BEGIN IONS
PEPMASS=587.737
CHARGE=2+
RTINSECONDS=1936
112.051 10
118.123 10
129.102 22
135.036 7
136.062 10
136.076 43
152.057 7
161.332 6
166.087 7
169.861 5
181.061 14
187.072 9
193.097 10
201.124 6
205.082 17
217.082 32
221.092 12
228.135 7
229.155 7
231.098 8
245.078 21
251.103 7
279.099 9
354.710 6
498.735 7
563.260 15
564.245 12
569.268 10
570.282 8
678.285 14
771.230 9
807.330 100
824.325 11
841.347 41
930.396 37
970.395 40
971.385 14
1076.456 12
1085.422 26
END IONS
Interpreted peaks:
136.076: immonium Y
187.072: y2-H2O+
205.082: y2+
217.082: a2+
245.078: b2+
251.103: int(DY-CO)
279.099: int(DY)
563.260: int(YRQD)
564.245: b4+
807.330: b6+
930.396: y7+
970.395: b7+
1085.422: b8+
Rank 1: DEYRQDYDA [high]
Modifications: none | Elemental formula: C49H67N13O21 | Monoisotopic mass: 1173.4574 Da | Cleavages seen: 5 of 8 | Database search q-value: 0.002 | Protein match: Nuclear cap-binding protein subunit 2 (NCBP2, P52298) | Location: 136-144 | Observed mass: 1173.459 Da | Stretches of unproven order: D1-E2, Y3-R4, Q5-D6

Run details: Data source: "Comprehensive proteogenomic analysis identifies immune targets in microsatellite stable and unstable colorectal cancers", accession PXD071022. Sample source (organism): Homo sapiens. Sample conditions: material: primary tumor tissue (large intestine); clinical group: colorectal adenocarcinoma; extract: HLA class I peptides (W6/32 immunoprecipitation). Data were acquired on peptides that had not been treated with a protease. Instrument used: Orbitrap Ascend.